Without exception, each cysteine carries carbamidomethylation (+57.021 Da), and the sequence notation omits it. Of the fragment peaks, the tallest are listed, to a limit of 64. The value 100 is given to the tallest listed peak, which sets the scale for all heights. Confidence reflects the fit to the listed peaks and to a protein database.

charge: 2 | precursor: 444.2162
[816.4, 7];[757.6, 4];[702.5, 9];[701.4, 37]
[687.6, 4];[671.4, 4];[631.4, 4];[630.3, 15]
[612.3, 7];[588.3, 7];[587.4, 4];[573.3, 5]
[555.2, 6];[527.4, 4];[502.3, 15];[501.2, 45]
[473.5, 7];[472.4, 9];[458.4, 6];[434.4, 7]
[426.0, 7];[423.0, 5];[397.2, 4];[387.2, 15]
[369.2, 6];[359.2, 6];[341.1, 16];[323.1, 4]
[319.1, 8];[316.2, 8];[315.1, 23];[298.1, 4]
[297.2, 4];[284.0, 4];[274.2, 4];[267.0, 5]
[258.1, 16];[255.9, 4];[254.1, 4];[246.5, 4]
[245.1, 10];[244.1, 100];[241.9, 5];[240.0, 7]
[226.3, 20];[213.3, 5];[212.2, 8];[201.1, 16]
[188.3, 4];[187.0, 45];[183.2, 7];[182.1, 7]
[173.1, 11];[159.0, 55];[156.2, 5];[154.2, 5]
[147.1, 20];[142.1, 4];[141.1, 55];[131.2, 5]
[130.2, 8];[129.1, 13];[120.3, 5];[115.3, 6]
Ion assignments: 147.1: y1 +K, 244.1: y2 +P, 315.1: y3 +A, 501.2: y4 +W, 630.3: y5 +E, 701.4: y6 +A, 816.4: y7 +D, 187.0: b2 +AD, 258.1: b3 +A, 387.2: b4 +E, 573.3: b5 +W, 129.1: y1-H2O, 297.2: y3-H2O, 612.3: y5-H2O, 240.0: b3-H2O, 369.2: b4-H2O, 555.2: b5-H2O, 502.3: y4 isotope, 631.4: y5 isotope, 702.5: y6 isotope
Sequence: ADAEWAPK
Chance of being right: 99%
Modifications: none
Error: -0.7 ppm
Intensity explained: 51%
Backbone bonds with an ion: 7 of 7
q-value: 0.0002
Neutral mass: 886.418 Da
Order not fixed by the main ion series: none

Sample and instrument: The origin of the sample is Methylorubrum extorquens PA1. Protease used: trypsin. Fragmentation by HCD; spectra measured on Orbitrap Fusion. Fragment tolerance: 0.5 m/z.